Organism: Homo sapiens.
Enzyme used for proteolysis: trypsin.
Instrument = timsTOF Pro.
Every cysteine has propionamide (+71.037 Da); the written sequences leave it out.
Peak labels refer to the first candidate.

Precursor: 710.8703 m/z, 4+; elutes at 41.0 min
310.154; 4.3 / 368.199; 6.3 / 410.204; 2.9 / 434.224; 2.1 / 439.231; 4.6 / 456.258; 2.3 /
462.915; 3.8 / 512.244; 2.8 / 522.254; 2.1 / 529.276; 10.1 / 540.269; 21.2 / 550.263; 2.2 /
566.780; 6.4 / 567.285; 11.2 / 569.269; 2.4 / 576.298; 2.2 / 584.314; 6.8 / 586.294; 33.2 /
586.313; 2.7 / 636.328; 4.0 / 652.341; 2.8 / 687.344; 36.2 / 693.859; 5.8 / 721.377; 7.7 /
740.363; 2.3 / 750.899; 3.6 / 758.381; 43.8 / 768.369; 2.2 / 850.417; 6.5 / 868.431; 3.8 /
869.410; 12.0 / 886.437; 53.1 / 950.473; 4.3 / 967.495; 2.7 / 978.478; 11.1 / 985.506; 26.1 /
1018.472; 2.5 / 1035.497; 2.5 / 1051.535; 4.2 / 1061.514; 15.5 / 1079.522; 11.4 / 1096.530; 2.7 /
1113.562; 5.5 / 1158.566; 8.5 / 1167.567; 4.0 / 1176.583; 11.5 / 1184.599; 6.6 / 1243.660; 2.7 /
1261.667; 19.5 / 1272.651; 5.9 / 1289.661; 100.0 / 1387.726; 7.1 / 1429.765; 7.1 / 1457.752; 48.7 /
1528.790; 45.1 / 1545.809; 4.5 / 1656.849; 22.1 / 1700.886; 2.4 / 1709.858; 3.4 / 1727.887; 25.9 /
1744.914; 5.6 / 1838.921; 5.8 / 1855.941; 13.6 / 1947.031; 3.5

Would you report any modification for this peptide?
Nope.

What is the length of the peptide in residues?
A total of 28 residues.

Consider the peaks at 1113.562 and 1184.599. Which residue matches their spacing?
A residue mass of 71.037, that of alanine (A), matches the observed gap of 71.037.

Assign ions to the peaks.
* 439.231 = int PAAQA
* 462.915 = b13+++
* 512.244 = y5-NH3+
* 529.276 = y5+
* 540.269 = b10++
* 567.285 = b6-NH3+
* 569.269 = y6-NH3+
* 584.314 = b6+
* 586.294 = y6+
* 636.328 = b12-H2O++
* 652.341 = b19+++
* 687.344 = y7+
* 693.859 = b13++
* 721.377 = b7+
* 740.363 = y8-H2O+
* 758.381 = y8+
* 850.417 = b8+
* 868.431 = y9-H2O+
* 869.410 = y9-NH3+
* 886.437 = y9+
* 967.495 = y10-H2O+
* 978.478 = b9+
* 985.506 = y10+
* 1051.535 = y21-H2O++
* 1061.514 = b10-H2O+
* 1079.522 = b10+
* 1096.530 = y11-NH3+
* 1113.562 = y11+
* 1158.566 = b11-H2O+
* 1167.567 = y12-NH3+
* 1176.583 = b11+
* 1184.599 = y12+
* 1261.667 = a12+
* 1272.651 = b12-NH3+
* 1289.661 = b12+
* 1429.765 = a14+
* 1457.752 = b14+
* 1528.790 = b15+
* 1656.849 = b16+
* 1709.858 = b17-H2O+
* 1727.887 = b17+
* 1744.914 = y18-NH3+
* 1838.921 = b18-NH3+
* 1855.941 = b18+

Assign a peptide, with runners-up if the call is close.
RAEGLGHEQTPLPAAQAQVQATGPEAGR (prob. 99%)